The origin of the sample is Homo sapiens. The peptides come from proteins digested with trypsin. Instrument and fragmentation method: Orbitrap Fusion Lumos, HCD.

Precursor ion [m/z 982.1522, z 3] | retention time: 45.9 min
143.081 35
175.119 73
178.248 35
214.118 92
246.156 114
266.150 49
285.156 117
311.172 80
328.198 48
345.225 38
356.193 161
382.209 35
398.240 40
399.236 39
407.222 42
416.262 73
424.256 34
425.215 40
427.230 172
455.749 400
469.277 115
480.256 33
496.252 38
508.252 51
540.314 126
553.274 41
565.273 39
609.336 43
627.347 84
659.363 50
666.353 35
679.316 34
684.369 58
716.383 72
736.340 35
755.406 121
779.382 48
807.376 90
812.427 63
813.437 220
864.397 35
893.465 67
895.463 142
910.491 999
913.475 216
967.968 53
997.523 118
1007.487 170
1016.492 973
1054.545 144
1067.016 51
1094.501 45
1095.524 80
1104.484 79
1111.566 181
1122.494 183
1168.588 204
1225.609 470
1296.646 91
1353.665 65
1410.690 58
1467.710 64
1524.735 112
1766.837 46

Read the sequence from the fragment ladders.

The precursor at m/z 982.1522, charge 3+, has a neutral mass of 2943.435 Da.

From a start of water plus a proton (19.018), the y ions read from the C-terminal end:
y1 175.119: +156.101 = R
y2 246.156: +71.037 = A
y3 345.225: +99.069 = V
y4 416.262: +71.037 = A
y6 659.363: +243.101 = possibly D + Q, or E + N, or G + W (order not shown)
y7 716.383: +57.020 = G
y8 813.437: +97.054 = P
y9 910.491: +97.054 = P
y10 997.523: +87.032 = S
y11 1054.545: +57.022 = G
y12 1111.566: +57.021 = G
y13 1168.588: +57.022 = G
y14 1225.609: +57.021 = G
y15 1296.646: +71.037 = A
y16 1353.665: +57.019 = G
y17 1410.690: +57.025 = G
y18 1467.710: +57.020 = G
y19 1524.735: +57.025 = G
y 1766.837: +242.102 = possibly N + Q (order not shown)
From the final y ion to the whole peptide (MH+): 1177.61 = an unresolved gap

b ions, from the N-terminus, starting at a proton (1.007):
b2 143.081: +142.074 = a mass that would fit A + A
b3 214.118: +71.037 = A
b4 285.156: +71.038 = A
b5 356.193: +71.037 = A
b6 427.230: +71.037 = A
b7 540.314: +113.084 = L/I
b8 627.347: +87.033 = S
b9 684.369: +57.022 = G
b10 755.406: +71.037 = A
b11 812.427: +57.021 = G
b12 913.475: +101.048 = T

Given the precursor mass, the b ion at 913.475 and the y ion at 1766.837 break bonds that are 265.14 apart: possibly H + K, or H + Q (order not shown)

The steps fix [gap 142.074]AAAALSGAGT[gap 265.14][gap 242.102]GGGGAGGGGSPPG[gap 243.101]AVAR, where a mass stands for residues that they leave open. L is written for L/I.

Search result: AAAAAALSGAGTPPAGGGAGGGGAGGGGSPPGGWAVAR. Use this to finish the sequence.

142.074 = AA (calculated 142.074)
265.14 = PPA (calculated 265.143)
242.102 = GGGA (calculated 242.102)
243.101 = GW (calculated 243.101)
Total: 2943.434 Da calculated, 2943.435 Da from the precursor.

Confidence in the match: 99%
Peaks accounted for: b2 at 143.081, y1 at 175.119, b3 at 214.118, y2 at 246.156, internal PPA at 266.150, b4 at 285.156, y3-NH3 at 328.198, y3 at 345.225, b5 at 356.193, y4-NH3 at 399.236, y8²⁺ at 407.222, y4 at 416.262, b6 at 427.230, y9²⁺ at 455.749, b7 at 540.314, b8-H2O at 609.336, b8 at 627.347, y6 at 659.363, b9-H2O at 666.353, b9 at 684.369, y7 at 716.383, b10 at 755.406, b11 at 812.427, y8 at 813.437, y9-NH3 at 893.465, b12-H2O at 895.463, y9 at 910.491, b12 at 913.475, y25²⁺ at 967.968, y10 at 997.523, y26-H2O²⁺ at 1007.487, y26²⁺ at 1016.492, y11 at 1054.545, y27²⁺ at 1067.016, y28²⁺ at 1095.524, y12 at 1111.566, y13 at 1168.588, y14 at 1225.609, y15 at 1296.646, y16 at 1353.665, y17 at 1410.690, y18 at 1467.710, y19 at 1524.735, y23 at 1766.837